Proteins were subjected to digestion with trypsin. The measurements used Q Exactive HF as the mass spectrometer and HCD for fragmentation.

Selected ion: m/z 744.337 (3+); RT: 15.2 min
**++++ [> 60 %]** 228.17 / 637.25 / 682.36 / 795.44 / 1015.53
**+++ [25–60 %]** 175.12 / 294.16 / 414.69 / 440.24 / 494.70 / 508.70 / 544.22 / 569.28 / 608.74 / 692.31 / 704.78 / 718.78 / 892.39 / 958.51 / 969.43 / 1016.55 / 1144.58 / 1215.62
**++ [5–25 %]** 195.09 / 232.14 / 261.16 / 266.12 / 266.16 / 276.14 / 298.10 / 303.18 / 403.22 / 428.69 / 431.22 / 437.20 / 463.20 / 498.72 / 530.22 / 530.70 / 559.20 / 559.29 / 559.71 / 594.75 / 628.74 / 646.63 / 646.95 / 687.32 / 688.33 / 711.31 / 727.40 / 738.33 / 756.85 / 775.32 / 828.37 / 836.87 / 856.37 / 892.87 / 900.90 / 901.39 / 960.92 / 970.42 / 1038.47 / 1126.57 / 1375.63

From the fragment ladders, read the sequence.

The precursor ion (m/z 744.337, charge 3+) has a neutral mass of 2229.989 Da.

Starting from water plus a proton (19.018), the y series reads from the C-terminus:
y1 175.12: +156.10 = R
y2 303.18: +128.06 = Q
y3 440.24: +137.06 = H
y4 569.28: +129.04 = E
y5 682.36: +113.08 = L/I
y6 795.44: +113.08 = L/I
y7 958.51: +163.07 = Y
y8 1015.53: +57.02 = G
y9 1144.58: +129.05 = E
y10 1215.62: +71.04 = A
Gap from the last y ion to MH+: 1015.38 = a stretch that the mass alone does not identify

Beginning at a proton (1.007), read the b ions from the N-terminus:
b? 294.16: +293.15 = maybe H + R; order not shown
b? 431.22: +137.06 = H
b? 856.37: +425.15 = a stretch that the mass alone does not identify

Joining the ladders at b 856.37 and y 1215.62: 160.01 = C(+57.02)

Partial sequence: {293.15}H{425.15}C[+57.0215]AEGYLLEHQR. Any L could be I.

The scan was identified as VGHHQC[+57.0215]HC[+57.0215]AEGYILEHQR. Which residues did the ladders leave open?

The gap of 293.15 is VGH, calculated 293.149.
The gap of 425.15 is QC[+57.0215]H, calculated 425.148.
Its calculated mass is 2229.991 Da, and the precursor gives 2229.989.

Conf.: almost certain, 99%
Ion assignments:
- 175.12: y1
- 303.18: y2
- 440.24: y3
- 569.28: y4
- 682.36: y5
- 795.44: y6
- 958.51: y7
- 1015.53: y8
- 1144.58: y9
- 1215.62: y10
- 1375.63: y11
- 688.33: y11++
- 756.85: y12++
- 836.87: y13++
- 900.90: y14++
- 969.43: y15++
- 692.31: y16+++
- 711.31: y17+++
- 294.16: b3
- 431.22: b4
- 856.37: b7
- 428.69: b7++
- 508.70: b8++
- 544.22: b9++
- 608.74: b10++
- 637.25: b11++
- 718.78: b12++
- 775.32: b13++
- 1126.57: y9-H2O
- 892.39: y14-NH3++
- 960.92: y15-NH3++
- 276.14: b3-H2O
- 628.74: b11-NH3++
- 266.16: a3
- 403.22: a4
- 828.37: a7
- 738.33: prec-H2O+++
- 195.09: internal GH
- 266.12: internal HQ
- 298.10: internal C[+57.0215]H